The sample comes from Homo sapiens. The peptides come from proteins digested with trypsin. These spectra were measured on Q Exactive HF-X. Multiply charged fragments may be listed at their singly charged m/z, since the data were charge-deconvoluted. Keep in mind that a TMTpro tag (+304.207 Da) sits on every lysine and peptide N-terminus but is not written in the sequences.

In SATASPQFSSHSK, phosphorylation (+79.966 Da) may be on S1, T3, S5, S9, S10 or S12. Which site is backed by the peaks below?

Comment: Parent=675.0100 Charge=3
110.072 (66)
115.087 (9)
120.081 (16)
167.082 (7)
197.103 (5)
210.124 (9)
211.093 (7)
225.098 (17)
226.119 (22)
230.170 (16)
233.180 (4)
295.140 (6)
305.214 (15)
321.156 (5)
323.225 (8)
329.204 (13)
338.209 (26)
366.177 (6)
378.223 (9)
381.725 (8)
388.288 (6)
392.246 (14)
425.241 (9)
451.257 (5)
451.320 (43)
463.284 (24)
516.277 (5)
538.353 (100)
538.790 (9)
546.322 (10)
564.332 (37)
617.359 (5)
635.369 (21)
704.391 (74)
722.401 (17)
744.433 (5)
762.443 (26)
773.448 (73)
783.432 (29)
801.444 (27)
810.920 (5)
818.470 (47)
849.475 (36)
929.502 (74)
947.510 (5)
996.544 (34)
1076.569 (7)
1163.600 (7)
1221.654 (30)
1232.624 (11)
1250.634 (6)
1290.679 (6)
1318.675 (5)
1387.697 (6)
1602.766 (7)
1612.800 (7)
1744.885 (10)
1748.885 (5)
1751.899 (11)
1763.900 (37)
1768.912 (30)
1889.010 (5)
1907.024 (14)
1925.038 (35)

b3 at 564.332 and b4 at 635.369: consistent with S5, not with T3. The signal assigned to b2 at 463.284, b3 at 564.332 and b4 at 635.369 is compatible with S5 and not with S1. Take y5 at 849.475, y6 at 996.544 and y8 at 1221.654: this evidence fits S5 and not S9. The site is S5, and the peptide is written SATAS[Phospho]PQFSSHSK.

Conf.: 0.99
Interpreted peaks: 451.320 (y1); 538.353 (y2); 338.209 (y3++); 762.443 (y4); 381.725 (y4++); 849.475 (y5); 425.241 (y5++); 996.544 (y6); 1221.654 (y8); 392.246 (b1); 463.284 (b2); 564.332 (b3); 635.369 (b4); 329.204 (y3-H2O++); 744.433 (y4-H2O); 1290.679 (y9-H3PO4); 546.322 (b3-H2O); 617.359 (b4-H2O); 704.391 (b5-H3PO4); 801.444 (b6-H3PO4); 929.502 (b7-H3PO4); 1076.569 (b8-H3PO4); 1163.600 (b9-H3PO4); 1250.634 (b10-H3PO4); 1387.697 (b11-H3PO4); 197.103 (int(SH-CO)); 225.098 (int(SH)); 226.119 (int(PQ)); 110.072 (immonium H); 120.081 (immonium F); 305.214 (intact tag)